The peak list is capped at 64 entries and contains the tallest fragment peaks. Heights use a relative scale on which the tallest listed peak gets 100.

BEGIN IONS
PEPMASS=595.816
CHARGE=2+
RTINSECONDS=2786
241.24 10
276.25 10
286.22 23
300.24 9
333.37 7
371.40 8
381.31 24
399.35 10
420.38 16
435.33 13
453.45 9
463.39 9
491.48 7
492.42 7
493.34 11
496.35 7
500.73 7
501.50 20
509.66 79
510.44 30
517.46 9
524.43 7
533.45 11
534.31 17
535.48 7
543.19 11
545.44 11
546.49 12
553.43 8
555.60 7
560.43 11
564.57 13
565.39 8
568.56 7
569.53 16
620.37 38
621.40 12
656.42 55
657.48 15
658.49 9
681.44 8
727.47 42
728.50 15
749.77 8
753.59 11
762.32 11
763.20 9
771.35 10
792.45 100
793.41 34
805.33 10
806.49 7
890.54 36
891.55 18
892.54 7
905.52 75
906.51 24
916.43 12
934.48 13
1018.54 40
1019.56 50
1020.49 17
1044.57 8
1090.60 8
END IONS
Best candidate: TALLD[+57.0215]SLSGEK (prob. 0.90)
Formula: C50H87N13O20; Share of listed intensity explained: 47%; Measured neutral mass: 1189.617 Da; Residues the ladder does not order: none
Fragment assignments: y2 276.25 | b3 286.22 | y3 333.37 | a4 371.40 | b4-H2O 381.31 | b4 399.35 | y4 420.38 | y8++ 453.45 | y9++ 509.66 | y5 533.45 | y10++ 545.44 | b5-H2O 553.43 | y6 620.37 | y6 isotope 621.40 | b7 771.35 | y7 792.45 | y7 isotope 793.41 | y8 905.52 | y8 isotope 906.51 | y9 1018.54 | b10 1044.57

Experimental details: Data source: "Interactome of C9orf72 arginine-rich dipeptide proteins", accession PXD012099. The sample comes from Drosophila melanogaster. Sample conditions: material: brain (adult neurons); genotype: elavGS-driven polyPR (90-100 repeats) with GSTAP tag; treatment: bait: polyPR; extract: tandem affinity purification (GSTAP). Peptides were generated by digestion with trypsin. Instrument and fragmentation method: LTQ Orbitrap Velos, CID. The fragment scans are low resolution (about ±0.5 m/z).